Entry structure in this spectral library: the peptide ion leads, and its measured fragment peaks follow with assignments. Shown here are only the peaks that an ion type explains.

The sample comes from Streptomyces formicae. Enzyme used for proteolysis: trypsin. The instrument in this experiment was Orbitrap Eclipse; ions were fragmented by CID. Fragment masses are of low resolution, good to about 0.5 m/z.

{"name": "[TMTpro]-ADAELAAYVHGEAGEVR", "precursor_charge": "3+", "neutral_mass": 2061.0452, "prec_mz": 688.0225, "mzs": [274.2, 402.7, 427.9, 438.3, 460.2, 473.8, 477.2, 491.2, 531.3, 555.3, 558.7, 562.3, 660.3, 673.8, 691.5, 701.9, 717.4, 718.3, 766.4, 802.0, 804.4, 854.4, 855.3, 875.4, 894.9, 944.4, 946.5, 947.5, 953.5, 1109.5, 1116.5, 1187.6, 1188.6, 1208.6, 1209.6], "intensities": [21, 35, 52, 77, 15, 54, 9, 12, 20, 19, 11, 7, 15, 19, 19, 8, 75, 21, 15, 12, 11, 100, 34, 19, 66, 14, 41, 10, 45, 19, 14, 10, 9, 39, 16], "annotation": ["y2", "b5^2+", "y8^2+", "b6^2+", "y4", "b7^2+", "y9^2+", "b2", "y5", "b8^2+", "y10^2+", "b3", "y6", "b10^2+", "b4", "b11^2+", "y7", "y7 isotope", "b12^2+", "b13^2+", "b5", "y8", "y8 isotope", "b6", "b15^2+", "b16^2+", "b7", "b7 isotope", "y9", "b8", "y10", "y11", "y11 isotope", "b9", "b9 isotope"]}
P(correct): 99%

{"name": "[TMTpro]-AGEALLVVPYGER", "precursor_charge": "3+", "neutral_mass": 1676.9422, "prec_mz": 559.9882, "mzs": [361.1, 373.7, 430.2, 466.7, 479.8, 524.3, 529.4, 621.3, 622.2, 633.4, 720.3, 721.3, 746.4, 747.4, 819.4, 820.4, 859.6, 932.5, 958.6], "intensities": [3, 11, 40, 6, 77, 4, 100, 64, 12, 6, 33, 10, 16, 5, 21, 6, 6, 3, 4], "annotation": ["y3", "b5^2+", "b6^2+", "y8^2+", "b7^2+", "y4", "b8^2+", "y5", "y5 isotope", "b4", "y6", "y6 isotope", "b5", "b5 isotope", "y7", "y7 isotope", "b6", "y8", "b7"]}
P(correct): 99%